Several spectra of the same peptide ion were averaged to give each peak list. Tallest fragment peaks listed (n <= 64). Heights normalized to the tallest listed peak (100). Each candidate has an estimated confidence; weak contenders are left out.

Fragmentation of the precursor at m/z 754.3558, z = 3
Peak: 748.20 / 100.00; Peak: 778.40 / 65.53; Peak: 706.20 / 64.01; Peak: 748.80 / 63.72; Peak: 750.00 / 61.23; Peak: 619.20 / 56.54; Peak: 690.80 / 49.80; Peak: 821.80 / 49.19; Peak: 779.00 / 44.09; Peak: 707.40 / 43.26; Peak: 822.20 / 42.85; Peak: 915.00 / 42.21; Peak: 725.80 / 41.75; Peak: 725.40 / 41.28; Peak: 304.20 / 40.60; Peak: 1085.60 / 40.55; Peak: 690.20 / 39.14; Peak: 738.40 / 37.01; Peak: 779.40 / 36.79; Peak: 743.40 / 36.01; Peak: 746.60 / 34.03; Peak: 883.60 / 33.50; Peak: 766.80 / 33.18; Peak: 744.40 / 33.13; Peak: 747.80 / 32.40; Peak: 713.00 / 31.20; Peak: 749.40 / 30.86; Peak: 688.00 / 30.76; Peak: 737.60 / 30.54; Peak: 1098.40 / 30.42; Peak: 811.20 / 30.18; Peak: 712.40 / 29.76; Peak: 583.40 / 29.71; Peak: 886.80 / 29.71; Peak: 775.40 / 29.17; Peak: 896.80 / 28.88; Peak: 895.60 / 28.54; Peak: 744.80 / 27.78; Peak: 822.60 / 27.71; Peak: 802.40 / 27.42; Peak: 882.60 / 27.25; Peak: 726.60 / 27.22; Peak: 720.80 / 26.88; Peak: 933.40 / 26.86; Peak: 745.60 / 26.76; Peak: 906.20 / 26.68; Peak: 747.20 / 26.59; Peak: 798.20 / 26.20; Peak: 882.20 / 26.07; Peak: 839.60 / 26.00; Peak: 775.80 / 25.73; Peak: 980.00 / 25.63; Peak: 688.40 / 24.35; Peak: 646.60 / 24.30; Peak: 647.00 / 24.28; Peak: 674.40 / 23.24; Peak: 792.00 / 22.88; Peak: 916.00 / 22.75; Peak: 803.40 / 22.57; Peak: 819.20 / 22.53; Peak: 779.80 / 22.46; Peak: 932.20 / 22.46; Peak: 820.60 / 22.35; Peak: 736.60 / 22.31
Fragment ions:
y2 304.20
y5 619.20
y6 706.20
y7 819.20
y8 933.40
y11^2 646.60
y12^2 690.20
y13^2 725.80
y14^2 775.40
y15^2 839.60
b6 712.40
b7 811.20
b8 882.60
b10 1098.40
b14^2 778.40
b15^2 821.80
b17^2 915.00
y7-17 802.40
b13-18^2 713.00
Best hit: NDLQLQVASETENLSDAEER 0.99
PTMs: none; Chemical formula: C91H149N27O40; Matched intensity: 32%; Residues the ladder does not order: N1-L5, T11-E12, D16-A17, E19-R20

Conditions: This one is from Danio rerio. The spectra were recorded with CID fragmentation. Expect fragment mass errors of up to 0.5 m/z.